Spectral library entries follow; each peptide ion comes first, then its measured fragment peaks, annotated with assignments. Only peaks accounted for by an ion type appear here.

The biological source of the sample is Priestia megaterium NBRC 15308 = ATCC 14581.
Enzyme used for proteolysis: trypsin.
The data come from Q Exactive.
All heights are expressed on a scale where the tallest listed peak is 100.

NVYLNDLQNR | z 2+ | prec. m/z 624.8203
87.056 3 a1
88.040 5 immonium D
112.087 2 immonium R-NH3
136.076 44 immonium Y
158.092 3 y1-NH3
175.119 12 y1
186.123 100 a2
214.118 22 b2
228.134 1 internal LN
249.160 12 internal YL-CO
272.136 5 y2-NH3
277.153 2 internal YL
289.162 4 y2
343.162 4 internal LND
359.171 4 b3-H2O
360.153 3 b3-NH3
377.181 15 b3
400.194 2 y3-NH3
417.221 4 y3
530.304 22 y4
645.331 6 y5
742.352 2 y6-NH3
759.372 15 y6
855.430 1 y7-NH3
872.454 8 y7
1035.519 8 y8
Estimated probability: 0.99